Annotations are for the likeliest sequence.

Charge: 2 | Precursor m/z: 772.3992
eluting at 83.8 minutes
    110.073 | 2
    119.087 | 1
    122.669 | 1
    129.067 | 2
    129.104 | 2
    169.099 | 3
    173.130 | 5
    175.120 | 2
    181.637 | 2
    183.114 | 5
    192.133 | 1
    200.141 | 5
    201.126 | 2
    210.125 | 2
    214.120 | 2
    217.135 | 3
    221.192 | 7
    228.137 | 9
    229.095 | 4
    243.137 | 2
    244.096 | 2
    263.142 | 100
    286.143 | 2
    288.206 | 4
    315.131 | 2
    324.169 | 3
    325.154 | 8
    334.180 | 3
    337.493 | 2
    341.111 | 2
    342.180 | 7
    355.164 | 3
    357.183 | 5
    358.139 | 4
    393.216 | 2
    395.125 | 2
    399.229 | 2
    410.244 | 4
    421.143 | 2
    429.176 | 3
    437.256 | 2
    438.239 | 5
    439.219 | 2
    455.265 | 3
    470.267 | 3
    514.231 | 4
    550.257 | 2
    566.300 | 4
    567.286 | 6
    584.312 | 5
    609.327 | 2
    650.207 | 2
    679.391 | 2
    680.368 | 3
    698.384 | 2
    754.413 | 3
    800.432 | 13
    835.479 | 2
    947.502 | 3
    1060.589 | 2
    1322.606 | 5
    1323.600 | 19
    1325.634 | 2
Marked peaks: 169.099 int(AP); 200.141 a2; 210.125 b2-H2O; 214.120 int(VN); 228.137 b2; 229.095 int(NN); 243.137 int(LE); 244.096 int(NE); 263.142 y2; 315.131 int(NEA); 324.169 b3-H2O; 325.154 b3-NH3; 334.180 y3; 342.180 b3; 357.183 int(NLE); 358.139 int(NNE); 399.229 int(EIGV); 429.176 int(NNEA); 437.256 b4-H2O; 438.239 b4-NH3; 455.265 b4; 470.267 int(NLEI); 566.300 b5-H2O; 567.286 b5-NH3; 584.312 b5; 679.391 b6-H2O; 680.368 b6-NH3; 754.413 b7; 835.479 b8-H2O
Ranked matches:
#1 QVNLEIGVNNEAPF	high
Error: +10.4 ppm
Explained intensity: 64%
Bonds covered: 7 of 13
Protein: Desmocollin-3 (DSC3, Q14574)
Species: Homo sapiens
Precursor neutral mass: 1542.784 Da
Residues the ladder does not order: Q1-V2, I6-G7, V8-E11, P13-F14

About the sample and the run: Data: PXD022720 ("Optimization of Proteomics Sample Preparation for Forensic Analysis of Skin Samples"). Sample: Homo sapiens. Recorded for this sample: material: epidermal skin (pooled from donors); extract: ProteaseMAX surfactant; time: 16 h trypsin digestion; digestion temperature: 37 °C. The proteins had been digested by trypsin. Analysis was carried out on Q Exactive.